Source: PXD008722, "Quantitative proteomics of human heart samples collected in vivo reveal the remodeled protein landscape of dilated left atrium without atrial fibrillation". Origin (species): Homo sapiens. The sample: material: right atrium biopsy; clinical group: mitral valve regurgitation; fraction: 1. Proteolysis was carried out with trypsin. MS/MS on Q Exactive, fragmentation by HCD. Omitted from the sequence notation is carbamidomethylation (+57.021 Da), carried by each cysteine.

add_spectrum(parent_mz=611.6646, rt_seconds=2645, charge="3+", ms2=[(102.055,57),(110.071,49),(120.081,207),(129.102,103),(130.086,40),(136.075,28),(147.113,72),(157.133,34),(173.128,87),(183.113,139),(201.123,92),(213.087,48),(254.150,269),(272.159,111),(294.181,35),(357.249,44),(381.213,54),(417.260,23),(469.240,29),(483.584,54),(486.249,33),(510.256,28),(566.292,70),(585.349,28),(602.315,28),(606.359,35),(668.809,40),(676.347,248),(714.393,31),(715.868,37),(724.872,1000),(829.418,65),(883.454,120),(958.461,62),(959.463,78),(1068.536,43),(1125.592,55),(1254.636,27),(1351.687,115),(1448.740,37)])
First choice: LSALPPEGGKPYLESFK
Match probability: 99%
PTMs: none; Elemental formula: C86H133N19O25; Calculated mass: 1831.9720 Da; Mass error: -0.0 ppm; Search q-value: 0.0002; Taxon: Homo sapiens; Measured neutral mass: 1831.972 Da
Annotated peaks: imm. E = 102.055, imm. F = 120.081, y1-H2O = 129.102, y1-NH3 = 130.086, imm. Y = 136.075, y1 = 147.113, a2 = 173.128, b2-H2O = 183.113, b2 = 201.123, b3-H2O = 254.150, b3 = 272.159, y2 = 294.181, y3 = 381.213, int PEGGK = 469.240, y4 = 510.256, int PPEGGK = 566.292, y12++ = 676.347, y13-H2O++ = 715.868, y13++ = 724.872, y7 = 883.454, y10 = 1125.592, y11 = 1254.636, y12 = 1351.687, y13 = 1448.740